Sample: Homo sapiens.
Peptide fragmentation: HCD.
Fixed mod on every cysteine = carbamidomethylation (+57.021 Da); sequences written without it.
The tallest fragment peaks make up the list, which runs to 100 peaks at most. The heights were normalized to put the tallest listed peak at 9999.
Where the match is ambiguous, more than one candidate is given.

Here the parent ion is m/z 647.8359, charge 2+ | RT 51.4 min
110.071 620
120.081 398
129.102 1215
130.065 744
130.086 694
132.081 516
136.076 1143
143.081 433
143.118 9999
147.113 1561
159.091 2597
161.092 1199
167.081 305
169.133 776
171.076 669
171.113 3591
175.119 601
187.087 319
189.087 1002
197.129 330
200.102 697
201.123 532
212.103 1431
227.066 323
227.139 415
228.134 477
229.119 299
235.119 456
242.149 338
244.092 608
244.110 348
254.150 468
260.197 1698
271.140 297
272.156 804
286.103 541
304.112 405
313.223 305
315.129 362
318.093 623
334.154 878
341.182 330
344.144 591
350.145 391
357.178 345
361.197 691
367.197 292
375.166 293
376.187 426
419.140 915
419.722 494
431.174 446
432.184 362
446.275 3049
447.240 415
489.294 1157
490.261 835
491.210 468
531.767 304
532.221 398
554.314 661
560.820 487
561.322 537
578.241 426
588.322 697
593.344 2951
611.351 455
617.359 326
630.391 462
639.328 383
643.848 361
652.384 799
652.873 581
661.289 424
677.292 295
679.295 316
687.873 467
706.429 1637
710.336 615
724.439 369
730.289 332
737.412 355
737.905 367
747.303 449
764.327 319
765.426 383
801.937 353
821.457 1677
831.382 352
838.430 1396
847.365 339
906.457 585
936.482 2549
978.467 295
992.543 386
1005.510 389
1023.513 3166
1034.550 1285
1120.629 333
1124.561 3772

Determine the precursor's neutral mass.
By the relation M = (m/z − 1.00728) × 2, M is 1293.657 Da.

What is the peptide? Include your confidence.
GITSDDIFWLK, confident, 99%

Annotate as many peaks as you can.
immonium F	120.081
y1-H2O	129.102
y1-NH3	130.086
a2	143.118
y1	147.113
immonium W	159.091
int. TS-CO	161.092
int. TS-H2O	171.076
b2	171.113
int. TS	189.087
int. DI-CO	201.123
int. DI	229.119
b3-H2O	254.150
y2	260.197
int. TSD-H2O	286.103
int. TSD	304.112
int. SDD	318.093
int. FW	334.154
b4-H2O	341.182
int. DDI	344.144
int. DIF	376.187
int. TSDD	419.140
int. SDDI	431.174
y3	446.275
int. IFW	447.240
int. DDIF	491.210
y4	593.344
prec-NH3^2	639.328
y5	706.429
y6	821.457
b8-H2O	831.382
y7	936.482
y8-H2O	1005.510
y8	1023.513
y9	1124.561